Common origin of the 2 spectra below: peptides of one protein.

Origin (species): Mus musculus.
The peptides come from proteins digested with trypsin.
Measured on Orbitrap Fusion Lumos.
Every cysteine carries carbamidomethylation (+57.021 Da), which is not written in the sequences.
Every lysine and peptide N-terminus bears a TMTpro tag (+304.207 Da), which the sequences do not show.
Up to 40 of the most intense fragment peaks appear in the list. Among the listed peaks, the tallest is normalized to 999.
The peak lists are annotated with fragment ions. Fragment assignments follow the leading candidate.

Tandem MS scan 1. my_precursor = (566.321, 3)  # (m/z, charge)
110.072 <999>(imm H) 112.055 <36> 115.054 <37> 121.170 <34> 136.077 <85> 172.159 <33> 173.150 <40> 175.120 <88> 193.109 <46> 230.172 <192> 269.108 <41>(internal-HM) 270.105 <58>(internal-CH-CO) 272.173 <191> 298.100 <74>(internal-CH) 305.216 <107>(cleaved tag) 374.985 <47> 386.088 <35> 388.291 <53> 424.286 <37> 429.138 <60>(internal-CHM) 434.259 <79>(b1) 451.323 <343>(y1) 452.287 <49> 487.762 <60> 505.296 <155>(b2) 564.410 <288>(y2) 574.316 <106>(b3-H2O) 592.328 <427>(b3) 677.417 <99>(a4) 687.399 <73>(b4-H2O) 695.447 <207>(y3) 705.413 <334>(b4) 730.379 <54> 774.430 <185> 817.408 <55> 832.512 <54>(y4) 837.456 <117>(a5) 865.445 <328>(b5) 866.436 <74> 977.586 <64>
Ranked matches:
#1 EASICHMLK: 0.99

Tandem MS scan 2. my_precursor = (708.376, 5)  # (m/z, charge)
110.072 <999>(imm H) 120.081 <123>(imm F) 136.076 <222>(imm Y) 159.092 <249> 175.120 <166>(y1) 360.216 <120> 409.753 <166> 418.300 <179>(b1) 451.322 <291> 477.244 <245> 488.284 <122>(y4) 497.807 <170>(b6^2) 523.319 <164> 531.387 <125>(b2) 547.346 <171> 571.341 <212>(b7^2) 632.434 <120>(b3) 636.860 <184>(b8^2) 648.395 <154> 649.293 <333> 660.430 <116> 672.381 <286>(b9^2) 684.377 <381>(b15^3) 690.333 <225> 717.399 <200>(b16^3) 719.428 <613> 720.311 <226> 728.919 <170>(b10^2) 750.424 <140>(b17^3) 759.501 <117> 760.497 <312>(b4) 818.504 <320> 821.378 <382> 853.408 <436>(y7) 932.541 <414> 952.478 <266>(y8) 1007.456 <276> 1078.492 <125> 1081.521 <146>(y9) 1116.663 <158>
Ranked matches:
#1 ILTQPHFMALLQTHDVVAHEVYSDEALR: 0.99

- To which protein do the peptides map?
  Peripheral plasma membrane protein CASK (Cask, O70589).

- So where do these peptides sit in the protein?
  EASICHMLK (62-70), ILTQPHFMALLQTHDVVAHEVYSDEALR (431-458).

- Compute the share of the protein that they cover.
  They account for 37 of the protein's 926 residues (4%).